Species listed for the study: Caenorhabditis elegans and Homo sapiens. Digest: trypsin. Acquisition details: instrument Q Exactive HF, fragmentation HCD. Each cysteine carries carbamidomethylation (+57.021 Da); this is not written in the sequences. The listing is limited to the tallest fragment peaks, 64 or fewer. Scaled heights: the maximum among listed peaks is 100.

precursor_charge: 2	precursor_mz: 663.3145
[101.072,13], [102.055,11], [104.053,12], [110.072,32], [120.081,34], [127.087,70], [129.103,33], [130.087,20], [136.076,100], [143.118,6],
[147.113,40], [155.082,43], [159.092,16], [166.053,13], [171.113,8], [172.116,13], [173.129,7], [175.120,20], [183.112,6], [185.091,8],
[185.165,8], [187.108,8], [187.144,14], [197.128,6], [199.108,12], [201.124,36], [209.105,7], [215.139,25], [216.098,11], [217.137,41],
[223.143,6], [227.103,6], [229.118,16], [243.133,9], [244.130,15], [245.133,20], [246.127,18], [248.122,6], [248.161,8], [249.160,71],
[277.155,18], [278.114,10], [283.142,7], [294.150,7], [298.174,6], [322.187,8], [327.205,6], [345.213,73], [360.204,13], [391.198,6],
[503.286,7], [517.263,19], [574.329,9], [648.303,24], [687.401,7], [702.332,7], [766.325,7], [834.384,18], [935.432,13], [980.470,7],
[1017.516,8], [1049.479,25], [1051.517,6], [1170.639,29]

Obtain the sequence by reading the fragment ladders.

Precursor at m/z 663.3145 and 2+, hence neutral mass 1324.614 Da.

y-ion series, C-terminus onward, starting at 19.018 (water plus a proton):
y1 147.113: +128.095 = K
y2 248.161: +101.048 = T
y3 345.213: +97.052 = P
y5 517.263: +172.050 = tentatively D + G, order unknown
y6 648.303: +131.040 = M
y7 834.384: +186.081 = W
y8 935.432: +101.048 = T
y9 1049.479: +114.047 = N
From the final y ion to the full peptide (MH+): 276.14 = tentatively L/I + Y, order unknown

b ions in order from the N-terminus, measured from a proton (1.007):
b2 277.155: +276.148 = tentatively L/I + Y, order unknown
b3 391.198: +114.043 = N

What the steps support is [276.148 Da]NTWM[172.050 Da]PTK; they leave the rest open.

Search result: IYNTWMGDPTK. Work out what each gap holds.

276.148: IY, 276.147 by calculation
172.050: GD, 172.048 by calculation
Whole peptide: calculated 1324.612 Da, measured 1324.614.

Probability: 0.99
Marked peaks: immonium M = 104.053; y1-H2O = 129.103; y1-NH3 = 130.087; immonium Y = 136.076; y1 = 147.113; immonium W = 159.092; y2 = 248.161; a2 = 249.160; b2 = 277.155; y3-H2O = 327.205; y3 = 345.213; b3 = 391.198; y5 = 517.263; y6 = 648.303; y7 = 834.384; y8 = 935.432; y9 = 1049.479